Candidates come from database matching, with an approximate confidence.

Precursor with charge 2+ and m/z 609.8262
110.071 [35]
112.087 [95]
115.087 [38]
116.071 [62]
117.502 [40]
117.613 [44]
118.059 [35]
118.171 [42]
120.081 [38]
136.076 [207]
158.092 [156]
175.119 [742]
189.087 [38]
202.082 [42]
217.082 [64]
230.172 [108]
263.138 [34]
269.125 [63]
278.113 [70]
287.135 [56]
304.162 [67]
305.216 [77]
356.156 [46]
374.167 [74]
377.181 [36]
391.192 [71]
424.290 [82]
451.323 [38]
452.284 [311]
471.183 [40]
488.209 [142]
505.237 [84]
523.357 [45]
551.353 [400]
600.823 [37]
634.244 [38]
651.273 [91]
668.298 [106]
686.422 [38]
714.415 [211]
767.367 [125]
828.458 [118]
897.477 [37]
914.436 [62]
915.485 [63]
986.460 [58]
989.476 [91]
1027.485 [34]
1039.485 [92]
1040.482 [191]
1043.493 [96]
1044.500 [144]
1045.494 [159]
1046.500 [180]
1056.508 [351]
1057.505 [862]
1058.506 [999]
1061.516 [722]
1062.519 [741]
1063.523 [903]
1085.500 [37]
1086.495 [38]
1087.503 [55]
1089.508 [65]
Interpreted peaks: y1 +R at 175.119, y2 +E at 304.162, y3 +S at 391.192, y4 +N at 505.237, y5 +Y at 668.298, y6 +V at 767.367, b1 +[TMTpro]-F at 452.284, b2 +V at 551.353, b3 +Y at 714.415, b4 +N at 828.458, b5 +S at 915.485, y1-NH3 at 158.092, y2-NH3 at 287.135, y3-NH3 at 374.167, y4-NH3 at 488.209, y5-NH3 at 651.273, b5-H2O at 897.477, a1 at 424.290, a2 at 523.357, a3 at 686.422, p-H2O²⁺ at 600.823, int(VYN) at 377.181, imm R-NH3 at 112.087, imm F at 120.081, imm Y at 136.076, intact tag at 305.216
Top candidate: [TMTpro]-FVYNSER
Est. probability: 99%
Modified residues: a TMTpro tag on the N-terminus; Chemical formula: C49[13C]7H84N12[15N]2O16; Monoisotopic mass: 1217.6365 Da; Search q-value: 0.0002; From protein: DNA polymerase epsilon subunit 2 (POLE2, P56282); Position in protein: 97-103; Neutral mass: 1217.638 Da

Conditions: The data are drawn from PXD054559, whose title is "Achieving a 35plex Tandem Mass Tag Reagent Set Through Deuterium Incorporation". Organism: Homo sapiens. Conditions of this sample: material: cells. The digesting enzyme was trypsin. Fragmentation by HCD.